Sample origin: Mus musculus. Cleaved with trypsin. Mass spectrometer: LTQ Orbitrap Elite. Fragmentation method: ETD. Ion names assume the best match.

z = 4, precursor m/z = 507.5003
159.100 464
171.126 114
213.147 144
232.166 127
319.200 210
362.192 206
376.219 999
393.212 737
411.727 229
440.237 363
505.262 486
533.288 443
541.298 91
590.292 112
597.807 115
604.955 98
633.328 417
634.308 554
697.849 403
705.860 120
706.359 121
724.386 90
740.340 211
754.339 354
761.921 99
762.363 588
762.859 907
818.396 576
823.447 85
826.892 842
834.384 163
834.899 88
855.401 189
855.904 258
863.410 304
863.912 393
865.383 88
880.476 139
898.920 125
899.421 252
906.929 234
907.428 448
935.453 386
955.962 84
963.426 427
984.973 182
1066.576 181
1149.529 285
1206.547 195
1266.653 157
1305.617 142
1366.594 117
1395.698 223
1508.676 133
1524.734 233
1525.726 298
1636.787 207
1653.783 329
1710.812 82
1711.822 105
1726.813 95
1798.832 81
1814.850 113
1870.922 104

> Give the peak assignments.
159.100 z1+ +R | 393.212 z3+ +HP | 362.192 z6++ +SSR | 411.727 z7++ +V | 440.237 z8++ +G | 533.288 z10++ +SV | 597.807 z11++ +E | 633.328 z12++ +A | 697.849 z13++ +E | 762.363 z14++ +E | 826.892 z15++ +E | 855.401 z16++ +G | 898.920 z17++ +S | 232.166 c2+ +TL | 319.200 c3+ +S | 376.219 c4+ +G | 505.262 c5+ +E | 634.308 c6+ +E | 834.384 c8+ +EA | 963.426 c9+ +E | 1149.529 c11+ +SV | 1206.547 c12+ +G | 1305.617 c13+ +V | 818.396 c16++ +SSR | 935.453 c18++ +HP | 724.386 z6+H+ | 880.476 z8+H+ | 1066.576 z10+H+ | 1266.653 z12+H+ | 1395.698 z13+H+ | 1524.734 z14+H+ | 1653.783 z15+H+ | 1710.812 z16+H+ | 762.859 z14++ isotope | 855.904 z16++ isotope | 899.421 z17++ isotope | 1525.726 z14+H+ isotope | 1711.822 z16+H+ isotope

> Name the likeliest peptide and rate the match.
TLSGEEEAESVGVSSRHPR
Est. probability: 99%
Alternative assignments: nothing close

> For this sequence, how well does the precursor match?
A theoretical m/z of 507.5002 puts the error at +0.3 ppm.